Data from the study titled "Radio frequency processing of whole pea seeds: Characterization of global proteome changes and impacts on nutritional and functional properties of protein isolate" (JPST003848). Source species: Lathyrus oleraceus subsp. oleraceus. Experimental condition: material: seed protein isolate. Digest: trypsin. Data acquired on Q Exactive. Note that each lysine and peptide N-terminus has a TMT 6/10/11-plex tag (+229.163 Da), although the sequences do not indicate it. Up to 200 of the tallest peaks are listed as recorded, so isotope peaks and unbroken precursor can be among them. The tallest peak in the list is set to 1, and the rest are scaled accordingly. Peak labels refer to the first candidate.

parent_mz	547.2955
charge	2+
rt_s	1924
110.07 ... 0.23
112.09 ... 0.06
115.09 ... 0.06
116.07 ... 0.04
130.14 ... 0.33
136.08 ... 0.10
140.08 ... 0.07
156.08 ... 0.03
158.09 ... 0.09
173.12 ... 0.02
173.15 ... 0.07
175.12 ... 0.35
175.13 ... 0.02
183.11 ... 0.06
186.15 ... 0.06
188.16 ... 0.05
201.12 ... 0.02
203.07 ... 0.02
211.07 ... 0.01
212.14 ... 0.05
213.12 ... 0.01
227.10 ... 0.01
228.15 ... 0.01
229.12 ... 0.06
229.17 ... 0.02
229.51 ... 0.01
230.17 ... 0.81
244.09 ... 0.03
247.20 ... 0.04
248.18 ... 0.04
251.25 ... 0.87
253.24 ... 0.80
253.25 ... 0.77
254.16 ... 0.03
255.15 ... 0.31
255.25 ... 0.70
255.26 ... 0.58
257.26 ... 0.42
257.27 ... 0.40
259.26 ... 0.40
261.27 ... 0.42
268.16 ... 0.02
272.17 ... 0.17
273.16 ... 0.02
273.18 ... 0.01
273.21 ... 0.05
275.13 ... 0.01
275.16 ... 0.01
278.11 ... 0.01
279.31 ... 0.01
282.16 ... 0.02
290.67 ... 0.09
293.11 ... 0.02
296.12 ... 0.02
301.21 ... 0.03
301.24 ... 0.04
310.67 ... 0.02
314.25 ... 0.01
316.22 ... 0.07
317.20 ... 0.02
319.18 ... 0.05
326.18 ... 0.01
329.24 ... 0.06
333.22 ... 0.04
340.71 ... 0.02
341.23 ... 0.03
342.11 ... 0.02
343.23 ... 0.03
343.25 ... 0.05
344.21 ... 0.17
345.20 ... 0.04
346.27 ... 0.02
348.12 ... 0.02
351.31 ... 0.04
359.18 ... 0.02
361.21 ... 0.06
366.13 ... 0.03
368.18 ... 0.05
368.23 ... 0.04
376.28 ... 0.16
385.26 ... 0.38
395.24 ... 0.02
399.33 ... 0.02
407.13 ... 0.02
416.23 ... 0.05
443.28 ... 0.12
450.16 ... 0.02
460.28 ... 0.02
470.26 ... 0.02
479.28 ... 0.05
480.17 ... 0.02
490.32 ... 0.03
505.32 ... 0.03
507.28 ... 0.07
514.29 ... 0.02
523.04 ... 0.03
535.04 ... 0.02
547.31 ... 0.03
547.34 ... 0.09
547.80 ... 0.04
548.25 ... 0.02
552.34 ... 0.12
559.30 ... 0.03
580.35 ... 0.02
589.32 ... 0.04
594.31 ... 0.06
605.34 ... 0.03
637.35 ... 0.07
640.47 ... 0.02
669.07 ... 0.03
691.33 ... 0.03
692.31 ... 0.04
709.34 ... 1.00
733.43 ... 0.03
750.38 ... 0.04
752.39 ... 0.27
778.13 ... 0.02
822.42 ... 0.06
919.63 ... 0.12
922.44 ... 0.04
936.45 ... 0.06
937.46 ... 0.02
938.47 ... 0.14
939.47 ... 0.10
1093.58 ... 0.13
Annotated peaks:
  175.12 y1+
  272.17 y2+
  385.26 y3+
  750.38 y6+
  344.21 b1+
  507.28 b2+
  594.31 b3+
  709.34 b4+
  822.42 b5+
  158.09 y1-NH3+
  254.16 y2-H2O+
  255.15 y2-NH3+
  368.23 y3-NH3+
  691.33 b4-H2O+
  692.31 b4-NH3+
  316.22 a1+
  479.28 a2+
  1093.58 precursor+
  348.12 int. YSD-H2O
  366.13 int. YSD
  112.09 R-NH3 immonium
  136.08 Y immonium
  230.17 intact tag
  130.14 reporter ion
  273.18 y2+ isotope
Candidate peptides:
* NYSDLPR (prob. 98%)
Theoretical neutral mass: 1092.5767 Da; Share of listed intensity explained: 33%; Backbone bonds with an ion: 6 of 6; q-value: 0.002; From protein: Adenylosuccinate synthetase, chloroplastic (PURA, A0A9D5AYP6); Location: 448-454; Protein's organism: Pisum sativum